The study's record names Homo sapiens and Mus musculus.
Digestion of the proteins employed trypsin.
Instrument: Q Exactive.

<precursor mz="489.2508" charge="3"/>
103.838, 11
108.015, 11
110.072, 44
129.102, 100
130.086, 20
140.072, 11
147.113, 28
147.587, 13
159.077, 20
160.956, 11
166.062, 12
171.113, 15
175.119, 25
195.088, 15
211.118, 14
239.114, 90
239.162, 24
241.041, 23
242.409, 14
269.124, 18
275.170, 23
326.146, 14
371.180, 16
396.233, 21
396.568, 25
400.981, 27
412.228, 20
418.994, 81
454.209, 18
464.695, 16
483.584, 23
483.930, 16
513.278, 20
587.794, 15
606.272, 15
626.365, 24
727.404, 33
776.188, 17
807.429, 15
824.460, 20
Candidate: THSAGTSPTITHQK [very high, 99%]
Modifications: none
Monoisotopic mass: 1464.7321 Da
Backbone bonds with an ion: 10 of 13
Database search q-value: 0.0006
Protein: Insulin receptor substrate 1 (IRS1, P35568)
Protein's organism: Homo sapiens
Precursor neutral mass: 1464.731 Da
Order taken from the database: T1-H2, A4-G5, T6-S7
Fragment annotation:
m/z 147.113: y1
m/z 275.170: y2
m/z 412.228: y3
m/z 513.278: y4
m/z 626.365: y5
m/z 727.404: y6
m/z 824.460: y7
m/z 239.114: b2
m/z 326.146: b3
m/z 454.209: b5
m/z 129.102: y1-H2O
m/z 130.086: y1-NH3
m/z 807.429: y7-NH3
m/z 269.124: b6-H2O 2+
m/z 211.118: a2
m/z 483.584: precursor-NH3 3+
m/z 159.077: int(SA)
m/z 110.072: imm(H)